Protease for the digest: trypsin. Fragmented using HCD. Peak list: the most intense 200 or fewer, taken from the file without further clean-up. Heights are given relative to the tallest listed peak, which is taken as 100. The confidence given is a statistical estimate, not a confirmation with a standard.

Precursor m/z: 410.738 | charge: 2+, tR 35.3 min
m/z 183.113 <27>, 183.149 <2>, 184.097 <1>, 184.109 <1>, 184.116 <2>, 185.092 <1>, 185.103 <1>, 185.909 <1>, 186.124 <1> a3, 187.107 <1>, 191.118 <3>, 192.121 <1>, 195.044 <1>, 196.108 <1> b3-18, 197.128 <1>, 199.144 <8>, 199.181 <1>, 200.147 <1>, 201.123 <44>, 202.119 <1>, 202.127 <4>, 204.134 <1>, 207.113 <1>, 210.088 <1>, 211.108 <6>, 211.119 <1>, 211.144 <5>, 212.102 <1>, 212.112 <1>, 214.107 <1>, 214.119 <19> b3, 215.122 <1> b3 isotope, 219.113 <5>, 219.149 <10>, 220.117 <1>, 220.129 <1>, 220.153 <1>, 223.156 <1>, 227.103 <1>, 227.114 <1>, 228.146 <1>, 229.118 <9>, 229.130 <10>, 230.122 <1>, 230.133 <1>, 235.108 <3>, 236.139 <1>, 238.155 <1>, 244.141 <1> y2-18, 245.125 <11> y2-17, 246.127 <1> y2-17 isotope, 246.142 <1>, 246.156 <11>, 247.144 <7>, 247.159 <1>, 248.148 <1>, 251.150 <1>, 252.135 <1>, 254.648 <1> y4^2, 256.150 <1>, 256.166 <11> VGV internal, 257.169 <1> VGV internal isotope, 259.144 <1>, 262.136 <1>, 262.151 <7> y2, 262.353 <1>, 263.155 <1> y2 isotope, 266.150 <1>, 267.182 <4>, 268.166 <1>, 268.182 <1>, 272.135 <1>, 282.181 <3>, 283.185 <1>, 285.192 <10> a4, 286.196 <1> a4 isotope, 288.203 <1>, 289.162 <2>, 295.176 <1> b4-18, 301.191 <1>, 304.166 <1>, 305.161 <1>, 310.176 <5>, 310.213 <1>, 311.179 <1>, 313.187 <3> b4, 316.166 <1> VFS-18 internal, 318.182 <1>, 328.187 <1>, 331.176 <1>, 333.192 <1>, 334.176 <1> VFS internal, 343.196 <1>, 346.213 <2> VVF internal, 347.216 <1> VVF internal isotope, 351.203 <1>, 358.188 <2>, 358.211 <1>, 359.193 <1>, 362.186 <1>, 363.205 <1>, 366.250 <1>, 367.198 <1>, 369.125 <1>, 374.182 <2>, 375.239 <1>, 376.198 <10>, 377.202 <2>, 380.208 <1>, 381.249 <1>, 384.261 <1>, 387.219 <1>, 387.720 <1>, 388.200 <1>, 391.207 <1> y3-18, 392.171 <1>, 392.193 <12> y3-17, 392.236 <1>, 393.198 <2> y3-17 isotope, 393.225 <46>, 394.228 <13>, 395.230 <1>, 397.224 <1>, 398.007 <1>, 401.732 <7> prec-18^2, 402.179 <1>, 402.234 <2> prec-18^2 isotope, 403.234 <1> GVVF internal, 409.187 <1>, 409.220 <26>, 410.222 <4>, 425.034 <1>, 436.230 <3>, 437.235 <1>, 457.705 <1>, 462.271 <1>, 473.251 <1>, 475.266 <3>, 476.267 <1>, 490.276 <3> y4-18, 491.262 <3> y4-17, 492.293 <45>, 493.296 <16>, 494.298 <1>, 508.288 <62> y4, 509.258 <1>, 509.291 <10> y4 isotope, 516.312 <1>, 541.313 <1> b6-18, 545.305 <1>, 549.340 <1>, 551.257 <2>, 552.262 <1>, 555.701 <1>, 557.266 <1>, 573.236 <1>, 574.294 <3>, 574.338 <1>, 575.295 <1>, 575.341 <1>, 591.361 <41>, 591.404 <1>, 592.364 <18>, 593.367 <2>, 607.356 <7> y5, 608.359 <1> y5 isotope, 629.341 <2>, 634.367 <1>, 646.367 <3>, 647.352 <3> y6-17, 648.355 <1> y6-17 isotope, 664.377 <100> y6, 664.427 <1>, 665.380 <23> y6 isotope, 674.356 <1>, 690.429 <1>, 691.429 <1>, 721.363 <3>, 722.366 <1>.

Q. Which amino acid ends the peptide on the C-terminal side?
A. R = arginine.

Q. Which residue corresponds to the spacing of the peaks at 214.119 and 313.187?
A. The gap amounts to 99.068; the matching residue is valine (V) at residue mass 99.068.

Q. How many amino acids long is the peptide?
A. A total of 8 residues.

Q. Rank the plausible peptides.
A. GVGVVFSR - 99%

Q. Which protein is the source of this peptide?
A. Sodium:solute symporter family protein (CT1806, Q8KBI1), residues 138 to 145.

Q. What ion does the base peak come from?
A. That peak, m/z 664.377, is y6: the last 6 residues (GVVFSR), charge 1+.

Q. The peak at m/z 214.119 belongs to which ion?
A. The ion at m/z 214.119 is b3, corresponding to the first 3 residues (GVG), charge 1+.

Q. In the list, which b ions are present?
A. b3 and b4.